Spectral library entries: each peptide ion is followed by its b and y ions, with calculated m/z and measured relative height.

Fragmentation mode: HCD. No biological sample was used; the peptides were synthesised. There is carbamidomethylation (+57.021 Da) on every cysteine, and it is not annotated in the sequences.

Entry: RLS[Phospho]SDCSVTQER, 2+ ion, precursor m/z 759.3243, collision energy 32
mass=175.119;height=64.0 = y1, mass=270.192;height=40.0 = b2, mass=304.162;height=6.0 = y2, mass=432.220;height=10.0 = y3, mass=533.268;height=20.0 = y4,
mass=632.336;height=7.0 = y5, mass=639.250;height=22.0 = b5, mass=879.399;height=100.0 = y7, mass=994.426;height=13.0 = y8, mass=1081.458;height=61.0 = y9,
mass=1248.456;height=12.0 = y10, mass=1343.530;height=7.0 = b11

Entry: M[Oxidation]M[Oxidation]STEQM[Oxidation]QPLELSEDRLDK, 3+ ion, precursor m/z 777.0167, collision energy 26
mass=147.113;height=5.6 = y1, mass=295.078;height=38.9 = b2, mass=382.110;height=8.3 = b3, mass=431.717;height=5.6 = y7^2, mass=488.259;height=11.1 = y8^2,
mass=531.325;height=8.3 = y4, mass=552.780;height=5.6 = y9^2, mass=612.200;height=8.3 = b5, mass=646.352;height=8.3 = y5, mass=657.849;height=63.9 = y11^2,
mass=721.878;height=13.9 = y12^2, mass=740.259;height=13.9 = b6, mass=775.394;height=8.3 = y6, mass=795.396;height=25.0 = y13^2, mass=859.425;height=22.2 = y14^2,
mass=862.427;height=33.3 = y7, mass=887.294;height=11.1 = b7, mass=923.946;height=27.8 = y15^2, mass=974.470;height=38.9 = y16^2, mass=975.511;height=30.6 = y8,
mass=1015.353;height=30.6 = b8, mass=1017.986;height=100.0 = y17^2, mass=1091.504;height=8.3 = y18^2, mass=1104.553;height=25.0 = y9, mass=1217.637;height=8.3 = y10,
mass=1314.690;height=41.7 = y11

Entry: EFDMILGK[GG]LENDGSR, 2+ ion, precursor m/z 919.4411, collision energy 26
mass=175.119;height=4.0 = y1, mass=262.151;height=2.0 = y2, mass=319.172;height=11.0 = y3, mass=392.145;height=18.0 = b3, mass=434.199;height=5.0 = y4,
mass=523.186;height=23.0 = b4, mass=545.268;height=2.0 = y9^2, mass=548.242;height=11.0 = y5, mass=601.810;height=5.0 = y10^2, mass=636.270;height=29.0 = b5,
mass=658.352;height=5.0 = y11^2, mass=677.285;height=22.0 = y6, mass=723.872;height=10.0 = y12^2, mass=749.354;height=14.0 = b6, mass=781.386;height=14.0 = y13^2,
mass=790.369;height=34.0 = y7, mass=806.375;height=4.0 = b7, mass=854.920;height=2.0 = y14^2, mass=1032.507;height=15.0 = y8, mass=1048.513;height=10.0 = b8,
mass=1089.528;height=100.0 = y9, mass=1161.597;height=5.0 = b9, mass=1202.612;height=75.0 = y10, mass=1290.640;height=4.0 = b10, mass=1315.696;height=15.0 = y11,
mass=1404.683;height=2.0 = b11, mass=1519.710;height=3.0 = b12

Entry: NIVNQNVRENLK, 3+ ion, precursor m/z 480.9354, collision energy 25
mass=147.113;height=2.0 = y1, mass=228.134;height=8.0 = b2, mass=260.197;height=1.0 = y2, mass=500.780;height=3.0 = y8^2, mass=557.802;height=23.0 = y9^2,
mass=607.336;height=100.0 = y10^2, mass=663.878;height=3.0 = y11^2

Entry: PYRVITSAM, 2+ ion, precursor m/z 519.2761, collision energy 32
mass=150.058;height=100.0 = y1, mass=221.095;height=37.0 = y2, mass=258.650;height=2.0 = b4^2, mass=261.123;height=3.0 = b2, mass=308.127;height=3.0 = y3,
mass=315.192;height=8.0 = b5^2, mass=365.716;height=9.0 = b6^2, mass=409.175;height=3.0 = y4, mass=409.232;height=13.0 = b7^2, mass=417.224;height=11.0 = b3,
mass=444.751;height=3.0 = b8^2, mass=516.293;height=14.0 = b4, mass=629.377;height=25.0 = b5, mass=730.425;height=20.0 = b6, mass=777.429;height=9.0 = y7,
mass=817.457;height=50.0 = b7, mass=888.494;height=54.0 = b8, mass=940.492;height=12.0 = y8

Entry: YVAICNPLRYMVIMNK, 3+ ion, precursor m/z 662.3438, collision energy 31
mass=147.113;height=21.5 = y1, mass=261.156;height=34.2 = y2, mass=263.139;height=54.4 = b2, mass=334.176;height=24.0 = b3, mass=392.196;height=31.6 = y3,
mass=505.280;height=16.5 = y4, mass=544.289;height=2.5 = b9^2, mass=604.349;height=6.3 = y5, mass=632.849;height=8.9 = y10^2, mass=689.870;height=6.3 = y11^2,
mass=735.389;height=2.5 = y6, mass=769.886;height=29.1 = y12^2, mass=826.428;height=19.0 = y13^2, mass=861.946;height=100.0 = y14^2, mass=862.938;height=54.4 = b14^2,
mass=898.453;height=3.8 = y7, mass=911.480;height=10.1 = y15^2, mass=1264.690;height=5.1 = y10, mass=1378.733;height=2.5 = y11, mass=1538.764;height=2.5 = y12

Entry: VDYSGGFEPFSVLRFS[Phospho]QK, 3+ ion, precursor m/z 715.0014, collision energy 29
mass=147.113;height=14.0 = y1, mass=215.103;height=100.0 = b2, mass=378.166;height=35.0 = b3, mass=442.170;height=13.0 = y3, mass=465.198;height=15.0 = b4,
mass=644.826;height=52.0 = y10^2, mass=709.347;height=10.0 = y11^2, mass=745.339;height=13.0 = y5, mass=782.882;height=18.0 = y12^2, mass=811.392;height=29.0 = y13^2,
mass=839.903;height=96.0 = y14^2, mass=858.423;height=13.0 = y6, mass=883.419;height=96.0 = y15^2, mass=964.951;height=62.0 = y16^2, mass=1022.464;height=35.0 = y17^2,
mass=1288.645;height=23.0 = y10